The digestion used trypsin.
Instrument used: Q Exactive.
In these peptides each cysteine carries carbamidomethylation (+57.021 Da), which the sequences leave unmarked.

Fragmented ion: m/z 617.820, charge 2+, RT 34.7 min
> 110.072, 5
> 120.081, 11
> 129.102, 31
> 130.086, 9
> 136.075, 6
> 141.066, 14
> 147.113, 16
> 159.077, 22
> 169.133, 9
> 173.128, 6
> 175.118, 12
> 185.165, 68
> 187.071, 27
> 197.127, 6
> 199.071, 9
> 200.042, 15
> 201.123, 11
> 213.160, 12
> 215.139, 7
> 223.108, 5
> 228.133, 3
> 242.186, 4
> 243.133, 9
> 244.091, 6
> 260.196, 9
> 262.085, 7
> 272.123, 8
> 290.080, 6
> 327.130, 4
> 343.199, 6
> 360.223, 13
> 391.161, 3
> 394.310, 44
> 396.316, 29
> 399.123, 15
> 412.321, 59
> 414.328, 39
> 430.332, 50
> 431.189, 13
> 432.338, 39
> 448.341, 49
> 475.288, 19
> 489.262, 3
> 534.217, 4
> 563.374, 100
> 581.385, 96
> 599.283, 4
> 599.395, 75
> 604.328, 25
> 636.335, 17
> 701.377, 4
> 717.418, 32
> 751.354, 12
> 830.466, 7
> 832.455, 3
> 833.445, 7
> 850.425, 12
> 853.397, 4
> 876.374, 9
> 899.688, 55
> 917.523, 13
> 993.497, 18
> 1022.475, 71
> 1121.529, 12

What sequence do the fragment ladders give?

The precursor m/z of 617.820 at charge 2+ translates to a neutral mass of 1233.625 Da.

y ions in order from the C-terminus, measured from water plus a proton (19.018):
y1 147.113: +128.095 = K
y3 360.223: +213.110 = possibly G + R, or N + V
y4 489.262: +129.039 = E
y5 636.335: +147.073 = F
y6 751.354: +115.019 = D
y7 850.425: +99.071 = V
y9 1022.475: +172.050 = possibly D + G
y10 1121.529: +99.054 = V
The whole peptide (MH+) lies 113.10 above the last y ion, matching L/I

These steps get as far as LV[172.050]VDFE[213.110]K, leaving the gaps open. L stands for leucine or isoleucine, which have the same mass.

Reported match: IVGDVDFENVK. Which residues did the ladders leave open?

GD weighs 172.048, for the gap of 172.050.
NV weighs 213.111, for the gap of 213.110.
Total: 1233.624 Da calculated, 1233.625 Da from the precursor.

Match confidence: 99%
Assigned peaks: y9 at 1022.475 | a2 at 185.165 | y1-H2O at 129.102 | y5 at 636.335 | y1 at 147.113 | y3 at 360.223 | y6 at 751.354 | y7 at 850.425 | y10 at 1121.529 | b2 at 213.160 | immonium F at 120.081 | y1-NH3 at 130.086 | int VGD at 272.123 | y3-NH3 at 343.199 | a3 at 242.186 | y4 at 489.262 | int FEN at 391.161